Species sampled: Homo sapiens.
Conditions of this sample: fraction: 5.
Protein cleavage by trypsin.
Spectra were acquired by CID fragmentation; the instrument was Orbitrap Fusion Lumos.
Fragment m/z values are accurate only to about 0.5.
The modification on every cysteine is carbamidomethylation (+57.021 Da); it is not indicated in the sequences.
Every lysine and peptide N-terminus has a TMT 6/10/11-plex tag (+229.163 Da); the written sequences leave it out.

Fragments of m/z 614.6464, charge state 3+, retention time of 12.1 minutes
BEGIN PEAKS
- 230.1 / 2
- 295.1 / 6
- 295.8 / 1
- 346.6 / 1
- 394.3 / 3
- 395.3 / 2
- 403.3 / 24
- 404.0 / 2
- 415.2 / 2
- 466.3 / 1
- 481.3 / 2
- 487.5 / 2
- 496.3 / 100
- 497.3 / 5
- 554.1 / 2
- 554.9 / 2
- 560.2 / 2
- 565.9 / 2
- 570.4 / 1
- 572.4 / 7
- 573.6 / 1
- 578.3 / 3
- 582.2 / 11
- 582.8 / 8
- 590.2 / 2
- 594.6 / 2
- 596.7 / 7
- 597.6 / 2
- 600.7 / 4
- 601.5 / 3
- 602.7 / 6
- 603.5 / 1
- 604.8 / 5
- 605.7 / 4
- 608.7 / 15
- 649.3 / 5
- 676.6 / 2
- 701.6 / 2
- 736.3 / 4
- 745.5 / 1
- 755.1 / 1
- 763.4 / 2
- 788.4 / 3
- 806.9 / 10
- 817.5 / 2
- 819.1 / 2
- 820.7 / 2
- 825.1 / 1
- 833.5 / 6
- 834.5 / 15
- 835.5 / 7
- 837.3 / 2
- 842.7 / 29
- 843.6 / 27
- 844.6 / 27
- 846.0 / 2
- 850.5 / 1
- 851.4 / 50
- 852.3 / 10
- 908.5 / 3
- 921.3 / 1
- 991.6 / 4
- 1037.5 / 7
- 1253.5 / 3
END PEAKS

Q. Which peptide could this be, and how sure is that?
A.
1) SSSSASDGESEGKR, high, 99%

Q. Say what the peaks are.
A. 403.3 = y5++ | 496.3 = y7++ | 560.2 = b4-H2O | 572.4 = y3-NH3 | 573.6 = y3-NH3 M+1 | 578.3 = b4 | 608.7 = p-H2O+++ | 649.3 = b5 | 736.3 = b6 | 763.4 = y13++ | 788.4 = y5-NH3 | 834.5 = b13++ | 851.4 = b7 | 852.3 = b7 M+1 | 908.5 = b8 | 991.6 = y7 | 1037.5 = b9 | 1253.5 = b11

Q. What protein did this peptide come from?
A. RNA polymerase II subunit A C-terminal domain phosphatase (CTDP1, Q9Y5B0), residues 469 to 482.

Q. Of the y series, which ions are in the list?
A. y5, y7 and y13.

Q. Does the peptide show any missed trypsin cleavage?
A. 1: after K13.